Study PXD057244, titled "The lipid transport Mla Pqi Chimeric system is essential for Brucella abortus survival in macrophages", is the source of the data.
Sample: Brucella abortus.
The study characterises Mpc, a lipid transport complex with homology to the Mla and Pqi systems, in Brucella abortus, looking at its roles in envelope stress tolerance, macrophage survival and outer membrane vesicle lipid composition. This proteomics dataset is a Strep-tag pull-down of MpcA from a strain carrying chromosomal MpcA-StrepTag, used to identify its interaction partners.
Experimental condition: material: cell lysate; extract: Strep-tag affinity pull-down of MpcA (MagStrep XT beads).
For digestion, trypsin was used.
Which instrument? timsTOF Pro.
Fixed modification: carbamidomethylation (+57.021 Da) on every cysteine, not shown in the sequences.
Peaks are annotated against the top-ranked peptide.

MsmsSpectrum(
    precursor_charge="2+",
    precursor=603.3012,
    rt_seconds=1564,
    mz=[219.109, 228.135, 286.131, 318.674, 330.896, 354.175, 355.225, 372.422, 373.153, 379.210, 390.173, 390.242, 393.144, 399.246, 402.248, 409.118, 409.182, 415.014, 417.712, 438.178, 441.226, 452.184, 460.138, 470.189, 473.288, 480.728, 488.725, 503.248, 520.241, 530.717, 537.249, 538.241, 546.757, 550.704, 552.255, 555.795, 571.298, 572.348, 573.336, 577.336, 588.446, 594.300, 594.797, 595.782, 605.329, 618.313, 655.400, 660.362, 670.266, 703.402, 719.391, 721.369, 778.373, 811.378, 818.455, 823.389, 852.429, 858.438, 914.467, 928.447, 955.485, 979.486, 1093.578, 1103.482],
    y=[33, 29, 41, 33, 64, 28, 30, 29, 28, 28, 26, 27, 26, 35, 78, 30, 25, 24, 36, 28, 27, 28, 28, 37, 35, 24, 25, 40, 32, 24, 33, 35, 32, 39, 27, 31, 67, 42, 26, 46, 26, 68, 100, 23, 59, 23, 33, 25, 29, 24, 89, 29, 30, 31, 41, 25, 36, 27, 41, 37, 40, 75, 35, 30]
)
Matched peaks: 402.25 [y3 +NLR] | 473.29 [y4 +A] | 572.35 [y5 +V] | 719.39 [y6 +M[Oxidation]] | 417.71 [y7(2+) +D] | 546.76 [y10(2+) +NSG] | 228.14 [b2 +LN] | 914.47 [y9-CH4SO] | 354.18 [b4-H2O] | 470.19 [b5-NH3] | 594.30 [prec-H2O(2+)] | 594.80 [prec-NH3(2+)]
Proposed peptides:
#1 LNSGDM[Oxidation]VANLR - confident, 99%
Modified residues: oxidation on M6
Formula: C48H84N16O18S
Precursor error: +0.7 ppm
Explained intensity: 26%
Cleavages seen: 7 of 10
Protein: Single-stranded DNA-binding protein (ssb, P0C118)
Species: Brucella abortus
Measured neutral mass: 1204.588 Da